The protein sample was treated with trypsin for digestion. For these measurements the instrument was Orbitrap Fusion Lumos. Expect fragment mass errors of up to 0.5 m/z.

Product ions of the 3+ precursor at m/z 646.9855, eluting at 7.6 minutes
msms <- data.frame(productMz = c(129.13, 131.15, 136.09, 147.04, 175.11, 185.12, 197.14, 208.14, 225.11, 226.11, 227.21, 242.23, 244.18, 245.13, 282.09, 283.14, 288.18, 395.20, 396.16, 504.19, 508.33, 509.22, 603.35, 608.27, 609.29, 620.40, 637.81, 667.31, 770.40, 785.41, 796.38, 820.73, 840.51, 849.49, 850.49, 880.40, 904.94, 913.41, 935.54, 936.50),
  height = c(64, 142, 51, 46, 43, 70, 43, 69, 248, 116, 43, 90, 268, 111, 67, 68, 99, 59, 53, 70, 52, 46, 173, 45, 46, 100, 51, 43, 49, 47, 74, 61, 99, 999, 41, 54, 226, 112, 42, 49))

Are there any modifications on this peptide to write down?
No, none.

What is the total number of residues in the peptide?
It has 16 residues.

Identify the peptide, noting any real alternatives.
  LQGTTIREEDEYSELR (very high, 99%)

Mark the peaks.
849.49 (y14++); 225.11 (b2-NH3); 913.41 (y15++); 840.51 (y14-H2O++); 288.18 (y2); 242.23 (b2); 796.38 (y6); 504.19 (y4); 282.09 (b3-NH3); 136.09 (immonium Y); 667.31 (y5); 175.11 (y1)

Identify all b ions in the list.
b2.

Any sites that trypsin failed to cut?
1; cleavage was missed after R7.

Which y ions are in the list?
y1, y2, y4, y5, y6, y14 and y15.

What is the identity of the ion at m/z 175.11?
That's y1 at m/z 175.11, in other words the last residue (R), charge 1+.